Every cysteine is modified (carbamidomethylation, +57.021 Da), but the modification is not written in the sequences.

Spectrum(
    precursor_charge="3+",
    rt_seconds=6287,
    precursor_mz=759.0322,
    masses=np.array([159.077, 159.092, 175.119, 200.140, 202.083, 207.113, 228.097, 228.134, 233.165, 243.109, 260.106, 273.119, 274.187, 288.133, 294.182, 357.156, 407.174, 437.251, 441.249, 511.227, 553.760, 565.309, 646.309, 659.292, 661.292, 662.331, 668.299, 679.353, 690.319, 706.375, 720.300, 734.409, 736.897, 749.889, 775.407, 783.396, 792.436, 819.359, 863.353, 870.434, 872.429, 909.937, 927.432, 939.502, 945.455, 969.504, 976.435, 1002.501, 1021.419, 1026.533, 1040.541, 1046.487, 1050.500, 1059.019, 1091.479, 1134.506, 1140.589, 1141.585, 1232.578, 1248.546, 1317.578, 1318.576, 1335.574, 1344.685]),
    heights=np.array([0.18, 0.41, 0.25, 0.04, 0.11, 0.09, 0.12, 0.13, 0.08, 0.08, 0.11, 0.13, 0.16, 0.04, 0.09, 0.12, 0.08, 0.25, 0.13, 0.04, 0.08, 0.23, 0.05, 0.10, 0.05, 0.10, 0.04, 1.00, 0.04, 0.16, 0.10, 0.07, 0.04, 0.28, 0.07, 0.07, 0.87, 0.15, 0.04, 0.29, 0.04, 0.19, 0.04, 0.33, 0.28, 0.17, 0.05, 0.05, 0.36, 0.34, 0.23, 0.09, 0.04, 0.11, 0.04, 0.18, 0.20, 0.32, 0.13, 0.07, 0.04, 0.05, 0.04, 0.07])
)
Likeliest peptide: ASSYSSHVSDINSFLNQYVR picked at isotope +1
Conf.: strong, 90%
Mods: none; Matched intensity: 60%; Bond coverage: 13 of 19; Measured neutral mass: 2274.075 Da (M+1 peak)
Interpreted peaks: 159.077 (b2) | 175.119 (y1) | 200.140 (internal IN-28) | 202.083 (internal NS) | 228.097 (b3-18) | 228.134 (internal IN) | 243.109 (internal NQ) | 274.187 (y2) | 437.251 (y3) | 565.309 (y4) | 659.292 (b13-18(2+)) | 662.331 (y5-17) | 668.299 (b13(2+)) | 679.353 (y5) | 720.300 (b7) | 775.407 (y6-17) | 792.436 (y6) | 819.359 (b8) | 939.502 (y7) | 1021.419 (b10) | 1026.533 (y8) | 1050.500 (b19(2+)) | 1134.506 (b11) | 1140.589 (y9) | 1141.585 (y9 M+1) | 1248.546 (b12) | 1317.578 (b13-18) | 1318.576 (b13-17) | 1335.574 (b13)

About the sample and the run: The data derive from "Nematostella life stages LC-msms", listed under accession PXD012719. Species: Nematostella vectensis. Protease: trypsin. Instrument: Q Exactive, HCD.